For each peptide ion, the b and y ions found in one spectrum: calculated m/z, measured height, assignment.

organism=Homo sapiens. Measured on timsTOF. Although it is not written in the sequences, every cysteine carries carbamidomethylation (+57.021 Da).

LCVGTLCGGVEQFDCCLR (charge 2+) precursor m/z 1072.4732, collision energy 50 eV
430.212 100 b(4)
448.234 29 y(3)
531.260 41 b(5)
608.264 58 y(4)
644.344 67 b(6)
723.291 40 y(5)
804.374 25 b(7)
870.360 80 y(6)
918.417 39 b(9)
998.418 37 y(7)
1017.486 46 b(10)
1146.528 43 b(11)
1340.572 39 y(11)
1613.687 73 y(13)

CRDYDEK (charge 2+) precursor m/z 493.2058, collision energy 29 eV
276.155 34 y(2)
391.182 17 y(3)
432.166 46 b(3)
554.246 28 y(4)
595.229 27 b(4)
669.273 26 y(5)
710.256 100 b(5)
839.299 15 b(6)

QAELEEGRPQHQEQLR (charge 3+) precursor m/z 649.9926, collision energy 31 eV
288.203 26 y(2)
329.146 38 b(3)
405.714 26 y(6) 2+
442.230 21 b(4)
518.270 27 y(8) 2+
545.304 38 y(4)
624.831 88 y(10) 2+
638.307 38 b(11) 2+
673.363 27 y(5)
689.353 100 y(11) 2+
753.874 52 y(12) 2+
810.416 55 y(13) 2+
810.422 86 y(6)
874.937 30 y(14) 2+
910.456 40 y(15) 2+
1035.533 10 y(8)

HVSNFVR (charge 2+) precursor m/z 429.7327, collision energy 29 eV
237.135 36 b(2)
535.299 39 y(4)
585.278 80 b(5)
622.331 93 y(5)
684.346 51 b(6)
721.399 100 y(6)

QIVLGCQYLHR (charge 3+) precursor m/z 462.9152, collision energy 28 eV
312.178 94 y(2)
425.262 79 y(3)
523.764 86 y(8) 2+
588.325 100 y(4)
716.384 71 y(5)
933.436 59 y(7)
1046.520 46 y(8)

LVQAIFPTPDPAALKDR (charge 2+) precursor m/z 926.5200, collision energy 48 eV
213.160 62 b(2)
412.255 44 b(4)
525.340 15 b(5)
531.325 100 y(4)
672.408 44 b(6)
770.452 49 y(7)
982.532 16 y(9)
1083.579 26 y(10)
1180.632 22 y(11)
1327.700 19 y(12)

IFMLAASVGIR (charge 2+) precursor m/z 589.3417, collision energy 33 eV
345.224 82 y(3)
602.362 79 y(6)
673.399 77 y(7)
734.391 41 b(7)
786.483 100 y(8)
917.524 66 y(9)

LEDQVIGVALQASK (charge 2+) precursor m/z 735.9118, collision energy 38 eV
243.134 44 b(2)
305.182 98 y(3)
358.161 40 b(3)
433.241 31 y(4)
486.219 71 b(4)
546.325 48 y(5)
585.288 100 b(5)
617.362 94 y(6)
698.372 66 b(6)
716.430 73 y(7)
755.393 8 b(7)
773.452 91 y(8)
886.536 82 y(9)
925.499 32 b(9)
985.604 38 y(10)
1228.690 35 y(12)